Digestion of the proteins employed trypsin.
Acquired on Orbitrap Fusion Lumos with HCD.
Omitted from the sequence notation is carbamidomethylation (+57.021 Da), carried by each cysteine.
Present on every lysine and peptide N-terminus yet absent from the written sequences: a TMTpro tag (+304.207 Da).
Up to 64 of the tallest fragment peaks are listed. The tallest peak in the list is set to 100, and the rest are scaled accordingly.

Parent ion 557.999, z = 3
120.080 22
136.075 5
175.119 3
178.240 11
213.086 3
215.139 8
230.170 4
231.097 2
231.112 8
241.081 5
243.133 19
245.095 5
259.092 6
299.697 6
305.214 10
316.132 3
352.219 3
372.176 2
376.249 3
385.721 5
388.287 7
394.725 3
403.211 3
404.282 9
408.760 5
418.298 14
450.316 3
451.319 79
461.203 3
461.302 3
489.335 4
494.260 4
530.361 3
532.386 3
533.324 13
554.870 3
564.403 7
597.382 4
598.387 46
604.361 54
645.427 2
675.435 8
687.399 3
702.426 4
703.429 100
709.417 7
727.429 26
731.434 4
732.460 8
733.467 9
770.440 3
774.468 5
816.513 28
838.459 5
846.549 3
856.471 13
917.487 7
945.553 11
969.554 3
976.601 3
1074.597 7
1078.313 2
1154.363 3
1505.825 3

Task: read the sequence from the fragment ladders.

Precursor neutral mass is 1670.975 Da (m/z 557.999, charge state 3+).

y ladder (C-terminus first), start = water + proton (19.018):
y1 451.319: +432.301 = K(+304.21)
y2 598.387: +147.068 = F
y3 727.429: +129.042 = E
y4 856.471: +129.042 = E
y5 969.554: +113.083 = L/I
From the last y ion up to MH+: 702.43 = an open gap

b series, read from the N-terminus, beginning at a proton (1.007):
b1 418.298: +417.291 = L/I with the terminal +304.21
b2 533.324: +115.026 = D
b3 604.361: +71.037 = A
b4 703.429: +99.068 = V
b5 816.513: +113.084 = L/I
b6 945.553: +129.040 = E
b7 1074.597: +129.044 = E
What remains between the final b ion and the whole peptide (MH+, less water)? 579.37 = a gap that could be F + K(+304.21)

Matched to LDAVLEEFK, 1670.974 Da calc. The steps do not tell L from I, so the letters chosen there are not shown by the ladders.

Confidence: 0.99
Marked peaks:
120.080  imm(F)
215.139  int LE-CO
231.097  int EE-CO
241.081  int EE-H2O
243.133  int LE
259.092  int EE
299.697  y(2)++
305.214  whole tag
372.176  int LEE
418.298  b(1)
451.319  y(1)
533.324  b(2)
598.387  y(2)
604.361  b(3)
675.435  a(4)
703.429  b(4)
709.417  y(3)-H2O
727.429  y(3)
816.513  b(5)
838.459  y(4)-H2O
856.471  y(4)
945.553  b(6)
969.554  y(5)
1074.597  b(7)